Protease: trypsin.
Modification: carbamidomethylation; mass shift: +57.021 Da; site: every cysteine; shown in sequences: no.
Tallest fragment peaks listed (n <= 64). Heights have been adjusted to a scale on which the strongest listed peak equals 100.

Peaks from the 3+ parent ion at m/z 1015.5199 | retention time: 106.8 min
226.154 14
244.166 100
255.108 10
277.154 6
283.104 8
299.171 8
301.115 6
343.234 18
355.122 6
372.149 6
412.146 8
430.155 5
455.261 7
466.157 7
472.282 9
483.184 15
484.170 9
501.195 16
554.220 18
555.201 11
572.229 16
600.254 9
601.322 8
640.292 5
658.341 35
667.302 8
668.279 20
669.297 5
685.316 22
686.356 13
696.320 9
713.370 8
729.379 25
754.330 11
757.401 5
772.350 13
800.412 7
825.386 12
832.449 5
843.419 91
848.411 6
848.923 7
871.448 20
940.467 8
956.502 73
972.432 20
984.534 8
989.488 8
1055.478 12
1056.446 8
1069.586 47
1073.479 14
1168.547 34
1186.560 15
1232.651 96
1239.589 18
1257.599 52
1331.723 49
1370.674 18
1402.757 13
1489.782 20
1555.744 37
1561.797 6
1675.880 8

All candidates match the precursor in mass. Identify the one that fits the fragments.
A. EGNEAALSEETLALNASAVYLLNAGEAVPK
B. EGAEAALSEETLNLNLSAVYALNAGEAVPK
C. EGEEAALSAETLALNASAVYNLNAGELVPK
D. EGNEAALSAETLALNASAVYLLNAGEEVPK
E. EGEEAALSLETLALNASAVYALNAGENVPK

Answer D: EGNEAALSAETLALNASAVYLLNAGEEVPK. Counting the matched b and y ions gives 8 for A, 2 for B, 2 for C, 25 for D and 2 for E.

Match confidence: 0.99
Ion assignments: 226.154 y2-H2O | 244.166 y2 | 277.154 internal-YL | 283.104 b3-H2O | 299.171 internal-ALN | 301.115 b3 | 343.234 y3 | 372.149 internal-GNEA | 412.146 b4-H2O | 430.155 b4 | 472.282 y4 | 483.184 b5-H2O | 484.170 b5-NH3 | 501.195 b5 | 554.220 b6-H2O | 555.201 b6-NH3 | 572.229 b6 | 601.322 y5 | 658.341 y6 | 667.302 b7-H2O | 668.279 b7-NH3 | 685.316 b7 | 729.379 y7 | 754.330 b8-H2O | 772.350 b8 | 825.386 b9-H2O | 843.419 y8 | 956.502 y9 | 972.432 b10 | 1055.478 b11-H2O | 1056.446 b11-NH3 | 1069.586 y10 | 1073.479 b11 | 1168.547 b12-H2O | 1186.560 b12 | 1232.651 y11 | 1239.589 b13-H2O | 1257.599 b13 | 1331.723 y12 | 1370.674 b14 | 1402.757 y13 | 1489.782 y14 | 1555.744 b16